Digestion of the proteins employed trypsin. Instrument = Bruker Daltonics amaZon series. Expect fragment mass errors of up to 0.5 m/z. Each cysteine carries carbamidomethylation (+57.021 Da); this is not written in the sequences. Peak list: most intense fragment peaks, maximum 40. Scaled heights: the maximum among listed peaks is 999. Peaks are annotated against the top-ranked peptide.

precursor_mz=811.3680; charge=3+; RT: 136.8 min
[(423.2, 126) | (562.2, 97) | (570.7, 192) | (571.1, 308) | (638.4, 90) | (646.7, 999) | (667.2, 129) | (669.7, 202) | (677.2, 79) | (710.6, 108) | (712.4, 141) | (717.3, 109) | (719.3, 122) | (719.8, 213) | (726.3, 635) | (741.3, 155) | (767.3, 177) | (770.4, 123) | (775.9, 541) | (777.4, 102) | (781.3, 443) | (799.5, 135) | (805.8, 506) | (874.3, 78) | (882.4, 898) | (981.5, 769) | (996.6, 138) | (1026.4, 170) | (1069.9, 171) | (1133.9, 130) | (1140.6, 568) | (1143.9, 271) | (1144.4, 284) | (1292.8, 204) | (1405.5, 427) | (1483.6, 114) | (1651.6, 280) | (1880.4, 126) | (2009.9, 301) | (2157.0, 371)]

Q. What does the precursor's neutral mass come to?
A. Neutral mass = 3 × (m/z − 1.00728) = 2431.082 Da.

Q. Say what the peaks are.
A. 423.2 (y3); 562.2 (b11-H2O++ or b11-NH3++); 571.1 (b11++); 646.7 (y11++); 667.2 (y5); 677.2 (b13++); 717.3 (b14-H2O++); 726.3 (b14++); 767.3 (b15-H2O++ or b15-NH3++); 775.9 (b15++); 781.3 (y6); 799.5 (b8); 874.3 (b17-H2O++); 882.4 (y7); 981.5 (y8); 996.6 (b19-H2O++); 1069.9 (b20-H2O++); 1140.6 (b11); 1143.9 (b21++); 1292.8 (y11); 1405.5 (y12); 2009.9 (b19); 2157.0 (b20)

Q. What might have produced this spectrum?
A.
#1 GEAYAHLGLDLPDVVTNDEFEK (0.99)

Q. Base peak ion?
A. m/z 646.7 is assigned as y11++, that is, the last 11 residues (PDVVTNDEFEK), charge 2+.